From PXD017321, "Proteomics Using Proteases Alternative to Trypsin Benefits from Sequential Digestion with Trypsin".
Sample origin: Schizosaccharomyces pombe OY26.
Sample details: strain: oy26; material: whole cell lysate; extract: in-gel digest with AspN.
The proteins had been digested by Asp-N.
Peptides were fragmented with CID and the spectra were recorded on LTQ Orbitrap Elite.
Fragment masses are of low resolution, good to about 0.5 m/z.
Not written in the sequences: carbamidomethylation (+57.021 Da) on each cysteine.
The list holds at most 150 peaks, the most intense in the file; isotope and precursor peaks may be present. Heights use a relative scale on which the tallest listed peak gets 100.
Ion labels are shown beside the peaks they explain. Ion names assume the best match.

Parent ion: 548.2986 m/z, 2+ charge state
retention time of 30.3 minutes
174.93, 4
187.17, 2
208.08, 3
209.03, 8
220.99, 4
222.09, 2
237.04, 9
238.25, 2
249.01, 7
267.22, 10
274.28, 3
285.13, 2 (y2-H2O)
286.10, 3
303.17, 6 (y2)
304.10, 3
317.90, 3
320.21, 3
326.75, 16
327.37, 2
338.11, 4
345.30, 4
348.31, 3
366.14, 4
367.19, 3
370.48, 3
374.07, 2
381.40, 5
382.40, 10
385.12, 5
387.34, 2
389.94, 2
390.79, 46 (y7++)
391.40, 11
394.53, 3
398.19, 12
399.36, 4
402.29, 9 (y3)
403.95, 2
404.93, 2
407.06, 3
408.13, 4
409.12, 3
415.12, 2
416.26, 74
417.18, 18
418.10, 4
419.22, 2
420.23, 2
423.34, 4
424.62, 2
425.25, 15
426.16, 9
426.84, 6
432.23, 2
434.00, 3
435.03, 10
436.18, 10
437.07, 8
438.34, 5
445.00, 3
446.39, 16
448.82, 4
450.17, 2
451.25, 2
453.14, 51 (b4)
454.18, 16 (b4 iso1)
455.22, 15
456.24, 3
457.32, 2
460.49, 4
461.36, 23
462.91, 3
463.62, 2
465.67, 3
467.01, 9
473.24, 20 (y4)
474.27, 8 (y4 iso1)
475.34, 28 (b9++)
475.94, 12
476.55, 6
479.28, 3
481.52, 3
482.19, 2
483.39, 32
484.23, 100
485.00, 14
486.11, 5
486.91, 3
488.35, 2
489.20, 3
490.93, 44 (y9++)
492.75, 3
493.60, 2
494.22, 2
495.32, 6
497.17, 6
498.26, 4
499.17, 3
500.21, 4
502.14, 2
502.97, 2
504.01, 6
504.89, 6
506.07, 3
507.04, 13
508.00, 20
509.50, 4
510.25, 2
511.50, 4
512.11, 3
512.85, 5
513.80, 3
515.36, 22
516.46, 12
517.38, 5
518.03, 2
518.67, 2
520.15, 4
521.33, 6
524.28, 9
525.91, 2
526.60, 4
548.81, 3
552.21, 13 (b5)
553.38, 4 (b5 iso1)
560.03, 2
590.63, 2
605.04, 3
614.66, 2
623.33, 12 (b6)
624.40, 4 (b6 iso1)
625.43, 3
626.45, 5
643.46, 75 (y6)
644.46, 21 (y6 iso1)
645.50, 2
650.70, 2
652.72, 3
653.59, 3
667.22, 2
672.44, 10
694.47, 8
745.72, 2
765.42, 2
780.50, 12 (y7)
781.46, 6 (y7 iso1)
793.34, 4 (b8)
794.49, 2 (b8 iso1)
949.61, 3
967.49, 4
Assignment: DAEHVAAVRK [99%]
PTMs: none
Chemical formula: C46H78N16O15
Theoretical neutral mass: 1094.5833 Da
Error: -0.6 ppm
Intensity explained: 31%
Bonds covered: 8 of 9
Protein match: Phospho-2-dehydro-3-deoxyheptonate aldolase, tyrosine-inhibited (aro4, Q9UT09)
Location: 255-264
Stretches of unproven order: A2-E3